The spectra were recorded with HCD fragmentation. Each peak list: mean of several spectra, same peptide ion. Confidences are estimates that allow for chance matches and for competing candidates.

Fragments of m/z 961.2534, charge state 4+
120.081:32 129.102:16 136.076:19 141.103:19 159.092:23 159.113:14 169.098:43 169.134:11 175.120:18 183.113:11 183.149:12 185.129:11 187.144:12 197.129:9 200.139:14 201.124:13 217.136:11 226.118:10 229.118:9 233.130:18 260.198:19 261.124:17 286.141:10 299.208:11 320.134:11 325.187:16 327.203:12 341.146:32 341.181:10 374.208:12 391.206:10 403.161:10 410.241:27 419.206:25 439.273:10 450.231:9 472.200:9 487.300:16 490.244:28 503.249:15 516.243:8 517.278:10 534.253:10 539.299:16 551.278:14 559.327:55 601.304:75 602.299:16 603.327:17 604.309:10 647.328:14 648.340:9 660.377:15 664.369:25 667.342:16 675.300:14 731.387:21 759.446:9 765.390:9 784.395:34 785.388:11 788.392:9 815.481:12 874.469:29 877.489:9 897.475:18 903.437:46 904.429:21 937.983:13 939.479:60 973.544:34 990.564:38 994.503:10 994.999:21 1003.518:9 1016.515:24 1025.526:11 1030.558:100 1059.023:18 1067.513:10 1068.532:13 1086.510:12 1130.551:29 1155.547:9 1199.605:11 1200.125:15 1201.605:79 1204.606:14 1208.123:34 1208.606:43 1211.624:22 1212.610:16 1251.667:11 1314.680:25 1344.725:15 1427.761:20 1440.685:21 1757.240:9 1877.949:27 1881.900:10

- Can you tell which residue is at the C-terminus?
  Arginine, i.e. R.

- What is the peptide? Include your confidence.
  Q[Gln->pyro-Glu]AHVALQGDLNALLPALQQPLNINDWQLHC[Carbamidomethyl]AQLR (0.99)

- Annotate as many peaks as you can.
  159.092 is immonium W; 175.120 is y1; 286.141 is internal GDL; 320.134 is b3; 325.187 is internal PLN; 391.206 is a4; 410.241 is internal PALQ; 419.206 is b4; 487.300 is y4; 490.244 is b5; 601.304 is b12^2; 603.327 is b6; 647.328 is y5; 648.340 is y5+i; 667.342 is internal PLNIND; 731.387 is b7; 784.395 is y6; 785.388 is y6+i; 788.392 is b8; 897.475 is y7; 903.437 is b9; 904.429 is b9+i; 939.479 is y15^2; 994.503 is y16-18^2; 994.999 is y16-17^2; 1003.518 is y16^2; 1016.515 is b10; 1025.526 is y8; 1059.023 is y17-17^2; 1130.551 is b11; 1199.605 is y20-17^2; 1200.125 is y20-17^2+i; 1201.605 is b12; 1208.123 is y20^2; 1208.606 is y20^2+i; 1211.624 is y9; 1212.610 is y9+i; 1314.680 is b13; 1427.761 is b14; 1440.685 is y11; 1877.949 is y15

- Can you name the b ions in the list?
  b3, b4, b5, b6, b7, b8, b9, b10, b11, b12, b13 and b14.

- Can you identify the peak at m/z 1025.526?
  Peak at m/z 1025.526, assigned y8: the last 8 residues (QLHCAQLR), charge 1+.

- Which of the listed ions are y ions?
  y1, y4, y5, y6, y7, y8, y9, y11, y15, y16 and y20.